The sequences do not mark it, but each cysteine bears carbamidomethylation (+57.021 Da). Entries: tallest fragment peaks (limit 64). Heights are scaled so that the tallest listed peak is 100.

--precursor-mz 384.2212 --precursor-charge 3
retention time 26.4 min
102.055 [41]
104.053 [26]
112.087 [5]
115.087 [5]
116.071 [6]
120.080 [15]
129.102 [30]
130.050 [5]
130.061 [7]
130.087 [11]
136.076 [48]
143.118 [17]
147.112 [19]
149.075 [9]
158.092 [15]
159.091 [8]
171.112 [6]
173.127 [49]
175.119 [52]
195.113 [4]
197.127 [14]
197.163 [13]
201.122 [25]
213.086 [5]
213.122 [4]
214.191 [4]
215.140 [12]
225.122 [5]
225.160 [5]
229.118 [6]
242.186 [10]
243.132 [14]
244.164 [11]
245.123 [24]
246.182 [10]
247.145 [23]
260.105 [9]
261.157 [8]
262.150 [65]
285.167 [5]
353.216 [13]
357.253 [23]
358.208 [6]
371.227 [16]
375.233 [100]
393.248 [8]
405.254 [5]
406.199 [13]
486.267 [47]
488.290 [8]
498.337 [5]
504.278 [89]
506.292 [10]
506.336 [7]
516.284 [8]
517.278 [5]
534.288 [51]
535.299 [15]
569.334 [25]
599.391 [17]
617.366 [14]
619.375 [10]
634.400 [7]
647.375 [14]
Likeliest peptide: KLEYLELSR [99%]
Elemental formula: C52H87N13O16; Matched intensity: 65%; Observed mass: 1149.642 Da; Order not fixed by the main ion series: K1-L2
Annotated peaks:
102.055 [41] [imm. E]
104.053 [26] [unknown]
112.087 [5] [imm. R-17]
115.087 [5] [unknown]
116.071 [6] [unknown]
120.080 [15] [unknown]
129.102 [30] [unknown]
130.050 [5] [unknown]
130.061 [7] [unknown]
130.087 [11] [unknown]
136.076 [48] [imm. Y]
143.118 [17] [unknown]
147.112 [19] [unknown]
149.075 [9] [unknown]
158.092 [15] [y1-17]
159.091 [8] [unknown]
171.112 [6] [unknown]
173.127 [49] [int. LS-28]
175.119 [52] [y1]
195.113 [4] [unknown]
197.127 [14] [unknown]
197.163 [13] [unknown]
201.122 [25] [int. LS]
213.086 [5] [unknown]
213.122 [4] [unknown]
214.191 [4] [a2]
215.140 [12] [int. LE-28]
225.122 [5] [int. LE-18]
225.160 [5] [b2-17]
229.118 [6] [unknown]
242.186 [10] [b2]
243.132 [14] [int. LE]
244.164 [11] [unknown]
245.123 [24] [y2-17]
246.182 [10] [unknown]
247.145 [23] [unknown]
260.105 [9] [unknown]
261.157 [8] [unknown]
262.150 [65] [y2]
285.167 [5] [unknown]
353.216 [13] [b3-18]
357.253 [23] [unknown]
358.208 [6] [y3-17]
371.227 [16] [b3]
375.233 [100] [y3]
393.248 [8] [unknown]
405.254 [5] [unknown]
406.199 [13] [int. LEY]
486.267 [47] [y4-18]
488.290 [8] [unknown]
498.337 [5] [unknown]
504.278 [89] [y4]
506.292 [10] [a4]
506.336 [7] [unknown]
516.284 [8] [b4-18]
517.278 [5] [unknown]
534.288 [51] [b4]
535.299 [15] [unknown]
569.334 [25] [unknown]
599.391 [17] [unknown]
617.366 [14] [y5]
619.375 [10] [unknown]
634.400 [7] [unknown]
647.375 [14] [b5]

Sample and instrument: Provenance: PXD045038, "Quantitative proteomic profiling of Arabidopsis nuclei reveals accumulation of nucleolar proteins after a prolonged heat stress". This sample is of Arabidopsis thaliana origin. Sample conditions: strain: Col-0; material: seedling nuclei; time: 15-day-old seedlings; medium: MS medium with 1% sucrose; extract: nuclear protein extract. Enzymatic digestion was performed using trypsin. Acquisition was done on Q Exactive Plus.